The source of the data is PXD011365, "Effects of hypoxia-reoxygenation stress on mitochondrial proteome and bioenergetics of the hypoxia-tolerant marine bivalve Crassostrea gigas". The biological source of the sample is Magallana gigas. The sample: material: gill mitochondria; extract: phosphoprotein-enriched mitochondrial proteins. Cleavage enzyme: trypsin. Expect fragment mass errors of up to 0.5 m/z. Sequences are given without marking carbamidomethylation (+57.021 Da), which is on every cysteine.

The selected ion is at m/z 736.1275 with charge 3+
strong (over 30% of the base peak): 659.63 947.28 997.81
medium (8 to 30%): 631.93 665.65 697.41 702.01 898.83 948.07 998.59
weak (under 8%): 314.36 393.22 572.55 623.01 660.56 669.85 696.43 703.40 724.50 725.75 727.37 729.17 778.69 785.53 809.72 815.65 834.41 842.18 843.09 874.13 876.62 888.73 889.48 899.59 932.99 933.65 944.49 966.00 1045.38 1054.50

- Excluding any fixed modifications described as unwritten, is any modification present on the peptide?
  No, none.

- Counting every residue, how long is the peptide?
  The peptide has 20 residues.

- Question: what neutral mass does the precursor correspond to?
  The value is 2205.361 Da, the product of (m/z − 1.00728) and 3.

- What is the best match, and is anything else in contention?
  VLTPLLLSIIAKEDEVLVLK, 99%

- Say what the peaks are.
  785.53,y14^2
842.18,y15^2
898.83,y16^2
947.28,y17^2
997.81,y18^2
665.65,y18^3
314.36,b3
659.63,y18-H2O^3
631.93,b12^2 or y17^3